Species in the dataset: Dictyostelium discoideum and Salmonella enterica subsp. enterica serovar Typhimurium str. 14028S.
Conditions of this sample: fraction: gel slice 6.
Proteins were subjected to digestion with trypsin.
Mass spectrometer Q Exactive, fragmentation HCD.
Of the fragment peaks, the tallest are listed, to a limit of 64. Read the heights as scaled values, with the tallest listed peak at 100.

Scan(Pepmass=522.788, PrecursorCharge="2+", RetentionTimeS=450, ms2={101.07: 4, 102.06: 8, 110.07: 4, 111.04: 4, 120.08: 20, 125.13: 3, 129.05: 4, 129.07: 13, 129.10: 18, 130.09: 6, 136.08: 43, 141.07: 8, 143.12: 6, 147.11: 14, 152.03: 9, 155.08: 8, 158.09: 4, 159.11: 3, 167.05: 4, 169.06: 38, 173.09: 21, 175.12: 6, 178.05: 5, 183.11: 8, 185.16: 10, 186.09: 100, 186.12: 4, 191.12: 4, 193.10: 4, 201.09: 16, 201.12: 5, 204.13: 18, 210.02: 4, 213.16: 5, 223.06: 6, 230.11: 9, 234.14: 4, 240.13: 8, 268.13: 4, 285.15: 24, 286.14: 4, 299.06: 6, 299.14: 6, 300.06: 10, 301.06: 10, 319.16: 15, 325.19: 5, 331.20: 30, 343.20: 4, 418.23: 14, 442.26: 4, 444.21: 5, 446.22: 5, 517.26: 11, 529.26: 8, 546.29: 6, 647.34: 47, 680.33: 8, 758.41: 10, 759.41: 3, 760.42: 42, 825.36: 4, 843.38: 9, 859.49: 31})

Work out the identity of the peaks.
y1 +K 147.11; y2 +G 204.13; y3 +D 319.16; y4 +V 418.23; y5 +Q 546.29; y6 +T 647.34; y7 +I 760.42; y8 +V 859.49; b2 +GQ 186.09; b3 +V 285.15; y1-H2O 129.10; y1-NH3 130.09; y2-H2O 186.12; y5-NH3 529.26; b2-NH3 169.06; b3-NH3 268.13; a2 158.09; internal VI-CO 185.16; internal VI 213.16; internal TQ 230.11; internal ITQ-H2O 325.19; internal ITQ 343.20; internal QVIT 442.26; internal TQVD 444.21; Q immonium 101.07

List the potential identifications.
GQVITQVDGK (prob. 0.99)

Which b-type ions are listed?
b2 and b3.

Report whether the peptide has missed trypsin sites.
Count: 0.

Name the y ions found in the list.
y1, y2, y3, y4, y5, y6, y7 and y8.

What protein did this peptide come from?
Succinate dehydrogenase [ubiquinone] flavoprotein subunit, mitochondrial (sdhA, Q9U3X4, Dictyostelium discoideum), residues 397 to 406.